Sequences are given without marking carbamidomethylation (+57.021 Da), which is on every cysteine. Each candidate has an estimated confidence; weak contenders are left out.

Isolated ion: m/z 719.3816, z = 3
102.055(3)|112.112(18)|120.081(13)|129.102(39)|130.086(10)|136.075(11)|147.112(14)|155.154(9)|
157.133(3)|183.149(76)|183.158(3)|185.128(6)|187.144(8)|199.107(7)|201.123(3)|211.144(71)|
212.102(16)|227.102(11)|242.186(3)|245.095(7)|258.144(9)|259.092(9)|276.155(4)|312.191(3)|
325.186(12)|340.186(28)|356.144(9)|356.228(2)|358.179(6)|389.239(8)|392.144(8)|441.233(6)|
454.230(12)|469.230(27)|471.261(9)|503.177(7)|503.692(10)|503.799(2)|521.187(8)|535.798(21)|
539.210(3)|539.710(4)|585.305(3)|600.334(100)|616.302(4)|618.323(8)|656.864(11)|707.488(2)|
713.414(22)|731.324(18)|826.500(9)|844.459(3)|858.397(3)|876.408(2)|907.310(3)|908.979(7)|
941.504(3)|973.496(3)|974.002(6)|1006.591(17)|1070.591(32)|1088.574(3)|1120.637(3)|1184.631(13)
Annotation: 102.055 is imm(E), 112.112 is a1, 120.081 is imm(F), 129.102 is y1-H2O, 130.086 is y1-NH3, 147.112 is y1, 183.149 is a2, 211.144 is b2, 212.102 is int. NP, 242.186 is int. IK, 245.095 is int. PM[+15.9949], 258.144 is y2-H2O, 259.092 is int. EE, 276.155 is y2, 312.191 is a3, 325.186 is int. IPN, 340.186 is b3, 356.228 is int. IKN, 358.179 is int. PM[+15.9949]L, 389.239 is y3, 392.144 is int. EFD, 441.233 is a4, 454.230 is int. PNIE, 469.230 is b4, 471.261 is int. PM[+15.9949]LI, 503.799 is y9-CH4SO^2+, 521.187 is int. EEFD, 535.798 is y9^2+, 600.334 is y5, 616.302 is b5, 656.864 is y11^2+, 713.414 is y6, 731.324 is b6, 826.500 is y7, 844.459 is y14^2+, 908.979 is y15^2+, 941.504 is y16-CH4SO^2+, 973.496 is y16^2+, 974.002 is y16^2+ isotope, 1006.591 is y9-CH4SO, 1070.591 is y9, 1120.637 is y10-CH4SO, 1184.631 is y10
Candidate sequences:
1. [+26.0157]-LAEEFDIKNPM[+15.9949]LIPNIEK	strong, 90%
Modifications: an acetaldehyde adduct on the N-terminus and oxidation on M11
Share of listed intensity explained: 86%
Bonds covered: 14 of 17
Measured neutral mass: 2155.123 Da

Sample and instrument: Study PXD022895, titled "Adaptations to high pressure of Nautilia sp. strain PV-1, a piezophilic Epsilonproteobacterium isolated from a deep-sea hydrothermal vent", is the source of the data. The specimen is from Nautilia sp. PV-1. Conditions of this sample: strain: PV-1; material: cells; genome: NZ_CP026530. The proteins underwent trypsin digestion. The data come from Q Exactive HF.